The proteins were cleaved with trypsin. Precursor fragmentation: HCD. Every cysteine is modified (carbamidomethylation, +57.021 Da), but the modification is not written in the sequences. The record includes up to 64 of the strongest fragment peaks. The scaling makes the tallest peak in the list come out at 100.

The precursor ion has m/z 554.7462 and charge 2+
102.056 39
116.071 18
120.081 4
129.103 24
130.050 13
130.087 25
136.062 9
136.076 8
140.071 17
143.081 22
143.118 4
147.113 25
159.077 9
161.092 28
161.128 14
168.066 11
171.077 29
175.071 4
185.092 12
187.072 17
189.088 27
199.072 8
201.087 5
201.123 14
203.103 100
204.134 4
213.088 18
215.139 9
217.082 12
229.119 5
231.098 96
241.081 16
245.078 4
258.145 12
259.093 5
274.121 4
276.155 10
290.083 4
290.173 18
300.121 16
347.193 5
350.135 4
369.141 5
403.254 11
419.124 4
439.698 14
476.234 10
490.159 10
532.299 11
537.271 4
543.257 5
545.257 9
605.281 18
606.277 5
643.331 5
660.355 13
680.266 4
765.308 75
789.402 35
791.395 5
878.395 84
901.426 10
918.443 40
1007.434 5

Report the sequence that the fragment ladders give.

The precursor at m/z 554.7462 with charge 2+ has a neutral mass of 1107.478 Da.

y fragments, read from the C-terminus, starting with one water and one proton (19.018):
y1 147.113: +128.095 = K
y2 276.155: +129.042 = E
y3 347.193: +71.038 = A
y4 476.234: +129.041 = E
y5 605.281: +129.047 = E
y6 765.308: +160.027 = C(+57.02)
y7 878.395: +113.087 = L/I
y8 1007.434: +129.039 = E
Spacing between the final y ion and MH+: 101.05 = T

TEICEEAEK, calculated mass 1107.475 Da, is the peptide that was matched. These steps cannot tell L from I.

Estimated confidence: 99%
Fragment assignments:
| m/z | ion |
|---|---|
| 203.103 | a2 |
| 231.098 | b2 |
| 878.395 | y7 |
| 765.308 | y6 |
| 102.056 | Imm-E |
| 147.113 | y1 |
| 130.087 | y1-NH3 |
| 129.103 | y1-H2O |
| 213.088 | b2-H2O |
| 605.281 | y5 |
| 241.081 | internal EE-H2O |
| 439.698 | y7^2+ |
| 258.145 | y2-H2O |
| 276.155 | y2 |
| 476.234 | y4 |
| 490.159 | internal CEEA |
| 347.193 | y3 |
| 201.087 | internal EA |
| 1007.434 | y8 |
| 259.093 | internal EE |
| 419.124 | internal CEE |
| 290.083 | internal CE |
| 274.121 | internal IC |